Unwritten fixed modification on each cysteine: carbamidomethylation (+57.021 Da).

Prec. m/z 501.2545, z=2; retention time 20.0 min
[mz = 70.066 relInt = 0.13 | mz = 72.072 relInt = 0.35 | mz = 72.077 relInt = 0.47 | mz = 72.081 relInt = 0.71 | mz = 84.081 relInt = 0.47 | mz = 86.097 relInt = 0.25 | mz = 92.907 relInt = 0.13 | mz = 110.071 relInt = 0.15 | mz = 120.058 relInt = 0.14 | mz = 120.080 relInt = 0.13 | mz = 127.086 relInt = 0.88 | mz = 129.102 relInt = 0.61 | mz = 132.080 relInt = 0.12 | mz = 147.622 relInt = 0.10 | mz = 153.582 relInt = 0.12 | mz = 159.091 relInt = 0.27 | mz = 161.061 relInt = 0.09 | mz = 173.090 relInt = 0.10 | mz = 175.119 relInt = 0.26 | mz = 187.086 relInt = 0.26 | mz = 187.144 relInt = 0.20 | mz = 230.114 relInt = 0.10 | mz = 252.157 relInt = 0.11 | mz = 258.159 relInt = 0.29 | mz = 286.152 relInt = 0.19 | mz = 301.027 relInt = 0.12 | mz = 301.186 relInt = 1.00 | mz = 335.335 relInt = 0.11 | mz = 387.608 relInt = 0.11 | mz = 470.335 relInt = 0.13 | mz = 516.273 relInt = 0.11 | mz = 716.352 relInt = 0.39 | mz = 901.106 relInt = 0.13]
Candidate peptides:
1) VWAESQPGK - very likely, 90%
Modifications: none
Elemental formula: C45H68N12O14
Monoisotopic mass: 1000.4978 Da
Error: -3.3 ppm
Matched intensity: 48%
Bond coverage: 3 of 8
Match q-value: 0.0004
Protein: histidine kinase (NITMOv2_1523, A0A0K2GAI2)
Protein positions: 493-501
Neutral mass: 1000.494 Da
Stretches of unproven order: V1-W2, A3-E4, S5-Q6, P7-K9
Interpreted peaks: y3 301.19, imm. V 72.08, y1-H2O 129.10, imm. K-NH3 84.08, y7 716.35, a2 258.16, imm. W 159.09, b2 286.15, imm. P 70.07, y5 516.27

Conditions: Species: Nitrospira moscoviensis. Experimental condition: run type: fraction series; strain: M-1; genome: NZ_CP011801.1; material: cells; medium: NOB mineral salts medium with nitrite; setting: membrane bioreactor, steady state; extract: soluble protein fraction, high pH reversed-phase fractionated; fraction: high pH fraction 8. Protease for the digest: trypsin. Acquired on Q Exactive.